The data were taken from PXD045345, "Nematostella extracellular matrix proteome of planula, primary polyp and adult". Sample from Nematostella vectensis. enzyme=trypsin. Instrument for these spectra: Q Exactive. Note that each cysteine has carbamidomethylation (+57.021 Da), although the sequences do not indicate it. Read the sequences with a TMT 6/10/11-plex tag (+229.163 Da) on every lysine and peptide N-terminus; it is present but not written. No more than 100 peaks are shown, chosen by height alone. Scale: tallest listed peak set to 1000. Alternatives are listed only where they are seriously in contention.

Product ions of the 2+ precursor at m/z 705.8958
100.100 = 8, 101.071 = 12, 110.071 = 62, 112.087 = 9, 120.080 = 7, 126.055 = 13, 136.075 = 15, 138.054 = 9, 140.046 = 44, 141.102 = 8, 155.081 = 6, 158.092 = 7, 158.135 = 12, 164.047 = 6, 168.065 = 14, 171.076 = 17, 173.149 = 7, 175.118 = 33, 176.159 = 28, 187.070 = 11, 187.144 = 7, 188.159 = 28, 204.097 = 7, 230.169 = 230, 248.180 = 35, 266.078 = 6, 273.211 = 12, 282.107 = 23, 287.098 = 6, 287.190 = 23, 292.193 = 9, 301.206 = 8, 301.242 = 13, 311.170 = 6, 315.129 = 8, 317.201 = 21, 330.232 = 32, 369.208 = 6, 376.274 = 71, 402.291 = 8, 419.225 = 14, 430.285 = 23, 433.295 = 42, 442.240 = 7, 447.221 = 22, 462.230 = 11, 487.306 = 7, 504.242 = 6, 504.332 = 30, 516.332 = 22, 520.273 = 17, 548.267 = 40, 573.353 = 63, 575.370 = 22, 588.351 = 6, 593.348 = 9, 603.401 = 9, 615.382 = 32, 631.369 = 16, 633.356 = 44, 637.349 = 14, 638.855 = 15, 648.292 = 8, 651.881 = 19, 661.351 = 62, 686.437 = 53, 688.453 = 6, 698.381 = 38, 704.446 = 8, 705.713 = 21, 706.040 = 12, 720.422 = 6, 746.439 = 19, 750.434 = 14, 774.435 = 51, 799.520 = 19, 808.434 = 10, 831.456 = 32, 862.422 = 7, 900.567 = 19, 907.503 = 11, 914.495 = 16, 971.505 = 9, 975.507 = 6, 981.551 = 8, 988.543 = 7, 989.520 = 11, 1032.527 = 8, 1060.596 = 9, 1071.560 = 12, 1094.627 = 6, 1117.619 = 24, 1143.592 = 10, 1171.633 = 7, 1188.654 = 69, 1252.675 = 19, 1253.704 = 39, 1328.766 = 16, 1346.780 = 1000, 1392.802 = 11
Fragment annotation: intact tag at 230.169, b1+ at 287.190, y1+ at 376.274, a2+ at 419.225, y2+ at 433.295, b2+ at 447.221, y3-CH4SO+ at 516.332, a3+ at 520.273, b3+ at 548.267, y4-CH4SO+ at 573.353, a4+ at 633.356, y4+ at 637.349, b4+ at 661.351, y5-CH4SO+ at 686.437, a5+ at 746.439, y5+ at 750.434, b5+ at 774.435, y6-CH4SO+ at 799.520, b6+ at 831.456, y7-CH4SO+ at 900.567, b7-CH4SO+ at 914.495, y8-CH4SO+ at 1060.596
Proposed sequence: GCTILGM[+15.9949]GK (90%)
Theoretical neutral mass: 1409.7776 Da
Mass error: -0.4 ppm
Explained intensity: 29%
Bonds covered: 8 of 8
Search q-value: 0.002
Neutral mass: 1409.777 Da